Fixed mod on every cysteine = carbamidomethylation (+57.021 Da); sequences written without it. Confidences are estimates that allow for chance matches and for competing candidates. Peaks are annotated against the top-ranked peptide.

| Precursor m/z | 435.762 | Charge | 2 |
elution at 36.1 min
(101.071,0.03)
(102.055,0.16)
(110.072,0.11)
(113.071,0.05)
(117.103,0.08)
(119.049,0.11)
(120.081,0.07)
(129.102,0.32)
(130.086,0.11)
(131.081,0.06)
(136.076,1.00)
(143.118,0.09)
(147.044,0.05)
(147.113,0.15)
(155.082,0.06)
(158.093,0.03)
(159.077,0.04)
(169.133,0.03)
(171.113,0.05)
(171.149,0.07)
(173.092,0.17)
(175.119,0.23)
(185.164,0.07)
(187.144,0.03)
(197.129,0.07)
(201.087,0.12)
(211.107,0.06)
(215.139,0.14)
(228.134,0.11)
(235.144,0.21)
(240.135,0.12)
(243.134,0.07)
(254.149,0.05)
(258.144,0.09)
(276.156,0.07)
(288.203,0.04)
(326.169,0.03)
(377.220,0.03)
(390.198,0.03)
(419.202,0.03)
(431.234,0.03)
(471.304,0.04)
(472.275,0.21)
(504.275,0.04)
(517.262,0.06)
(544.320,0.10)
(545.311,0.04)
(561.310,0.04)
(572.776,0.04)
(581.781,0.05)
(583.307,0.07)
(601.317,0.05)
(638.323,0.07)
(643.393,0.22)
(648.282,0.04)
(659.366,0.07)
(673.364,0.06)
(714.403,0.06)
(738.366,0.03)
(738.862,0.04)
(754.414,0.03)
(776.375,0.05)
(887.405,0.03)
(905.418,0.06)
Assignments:
mz,ion
101.071,immonium Q
158.093,y1-NH3
175.119,y1
211.107,b2-NH3
228.134,b2
431.234,y3
544.320,y4
643.393,y5
754.414,y6-NH3
Suggested sequence: VQVLQQR
Reliability: 0.90
Chemical formula: C37H67N13O11
Share of listed intensity explained: 14%
Cleavages seen: 4 of 6
Taxon: Homo sapiens
Measured neutral mass: 869.509 Da
Order not fixed by the main ion series: V1-Q2
Probably mixed in: YVAEIEKEKEENEK, charge 4, m/z 435.22; its peaks: y1 147.113, y2 276.156, y3 390.198, y5 648.282, y6 776.375, y7 905.418

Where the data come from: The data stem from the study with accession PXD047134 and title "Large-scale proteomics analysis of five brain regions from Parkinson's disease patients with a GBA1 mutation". The analysed material came from Homo sapiens. Recorded for this sample: material: brain tissue; clinical group: idiopathic Parkinson's disease. Enzyme: trypsin. The spectra come from Q Exactive HF, and fragmentation was by HCD.